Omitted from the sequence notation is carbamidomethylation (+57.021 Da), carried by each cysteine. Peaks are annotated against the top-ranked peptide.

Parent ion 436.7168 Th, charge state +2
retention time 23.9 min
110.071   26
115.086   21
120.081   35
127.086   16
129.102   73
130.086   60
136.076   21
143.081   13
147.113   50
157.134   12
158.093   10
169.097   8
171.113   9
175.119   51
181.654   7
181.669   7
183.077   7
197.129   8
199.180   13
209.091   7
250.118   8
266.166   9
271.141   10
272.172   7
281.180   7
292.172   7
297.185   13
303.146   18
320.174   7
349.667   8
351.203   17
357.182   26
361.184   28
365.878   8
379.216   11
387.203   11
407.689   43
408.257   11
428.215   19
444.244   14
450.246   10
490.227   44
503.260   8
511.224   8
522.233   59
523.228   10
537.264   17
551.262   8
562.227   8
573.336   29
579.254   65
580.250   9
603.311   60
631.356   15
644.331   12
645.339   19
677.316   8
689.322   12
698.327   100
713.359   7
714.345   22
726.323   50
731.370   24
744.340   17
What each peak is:
147.113	y1 +K
351.203	y3 +GF
320.174	b2 +YR
522.233	b4 +SD
579.254	b5 +G
726.323	b6 +F
129.102	y1-H2O
130.086	y1-NH3
303.146	b2-NH3
562.227	b5-NH3
551.262	a5
698.327	a6
120.081	F immonium
136.076	Y immonium
Proposed sequence: YRSDGFK
Chance of being right: 0.75
Precursor neutral mass: 871.419 Da

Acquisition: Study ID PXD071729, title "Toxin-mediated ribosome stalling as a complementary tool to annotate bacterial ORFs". The sample was obtained from Mycobacterium tuberculosis H37Rv. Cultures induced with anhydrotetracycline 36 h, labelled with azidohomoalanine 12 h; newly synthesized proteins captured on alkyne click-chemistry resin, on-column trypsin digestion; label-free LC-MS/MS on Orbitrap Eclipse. Protease: trypsin. Instrument = Orbitrap Eclipse.